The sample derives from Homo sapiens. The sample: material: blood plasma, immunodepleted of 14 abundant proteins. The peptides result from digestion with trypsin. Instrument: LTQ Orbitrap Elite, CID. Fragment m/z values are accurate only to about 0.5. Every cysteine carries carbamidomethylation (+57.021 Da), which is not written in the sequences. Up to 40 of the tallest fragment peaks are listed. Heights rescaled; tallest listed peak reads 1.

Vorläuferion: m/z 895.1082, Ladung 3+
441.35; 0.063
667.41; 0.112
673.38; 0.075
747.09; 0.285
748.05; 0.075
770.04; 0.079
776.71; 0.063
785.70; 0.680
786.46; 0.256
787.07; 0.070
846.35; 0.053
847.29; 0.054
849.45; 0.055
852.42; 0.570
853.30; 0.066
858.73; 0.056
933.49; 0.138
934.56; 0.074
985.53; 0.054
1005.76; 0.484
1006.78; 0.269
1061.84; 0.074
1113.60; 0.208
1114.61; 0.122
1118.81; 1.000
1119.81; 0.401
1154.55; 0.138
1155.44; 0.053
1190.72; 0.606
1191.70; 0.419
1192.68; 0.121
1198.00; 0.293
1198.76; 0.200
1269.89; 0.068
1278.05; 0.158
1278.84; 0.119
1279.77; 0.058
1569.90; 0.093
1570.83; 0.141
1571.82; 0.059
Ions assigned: y5 (667.41) | y14 (1570.83) | y14++ (785.70) | y18++ (1005.76) | y20++ (1118.81) | y21++ (1154.55) | y22++ (1198.00) | y23++ (1278.05) | y23+++ (852.42) | b6 (673.38) | b9 (985.53) | b10 (1113.60) | b14++ (747.09) | b22++ (1190.72) | b10 iso1 (1114.61)
Possible peptides:
#1 KCSAPEPSQKPPGKPCPGLAYEQ[+0.9840]R (likely, 80%)
#2 KCSAPEPSQ[+0.9840]KPPGKPCPGLAYEQR (unlikely, 5%)
Protein match: Properdin (CFP, P27918)
Observed mass: 2682.303 Da